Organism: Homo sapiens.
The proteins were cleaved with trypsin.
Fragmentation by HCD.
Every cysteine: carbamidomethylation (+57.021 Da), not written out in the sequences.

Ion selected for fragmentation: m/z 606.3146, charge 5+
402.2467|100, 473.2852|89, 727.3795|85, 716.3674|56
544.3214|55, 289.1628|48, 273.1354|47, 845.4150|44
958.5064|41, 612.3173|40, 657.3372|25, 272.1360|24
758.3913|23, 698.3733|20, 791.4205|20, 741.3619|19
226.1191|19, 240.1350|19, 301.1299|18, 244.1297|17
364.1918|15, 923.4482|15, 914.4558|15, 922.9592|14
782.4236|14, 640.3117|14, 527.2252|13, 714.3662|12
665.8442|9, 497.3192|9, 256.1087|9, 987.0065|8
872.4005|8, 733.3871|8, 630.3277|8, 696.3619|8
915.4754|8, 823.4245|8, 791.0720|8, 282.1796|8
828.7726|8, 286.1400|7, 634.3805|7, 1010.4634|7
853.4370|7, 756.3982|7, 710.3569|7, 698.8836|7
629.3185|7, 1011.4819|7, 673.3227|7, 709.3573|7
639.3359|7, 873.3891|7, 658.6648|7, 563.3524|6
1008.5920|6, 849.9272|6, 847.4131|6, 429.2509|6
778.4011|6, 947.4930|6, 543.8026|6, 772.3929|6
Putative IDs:
  NWDKLVGEIKEEEKNEKLEGDAALNR [0.99]
Modified residues: none; Calculated mass: 3026.5309 Da; Precursor mass error: +1.9 ppm; Matched intensity: 57%; Precursor neutral mass: 3026.537 Da
Fragment assignments: y2 +NR (289.1628); y3 +L (402.2467); y4 +A (473.2852); y5 +A (544.3214); y7 +GD (716.3674); y8 +E (845.4150); y9 +L (958.5064); y10^2 +K (543.8026); y16^2 (922.9592); y17^2 +K (987.0065); y21^3 (791.0720); y22^3 +L (828.7726); b2 +NW (301.1299); b5 +DKL (657.3372); b6 +V (756.3982); b14^2 (849.9272); y2-NH3 (272.1360); y16-NH3^2 (914.4558); b4-NH3 (527.2252); b5-H2O (639.3359); b5-NH3 (640.3117); a2 (273.1354); internal DK (244.1297); internal VGE (286.1400)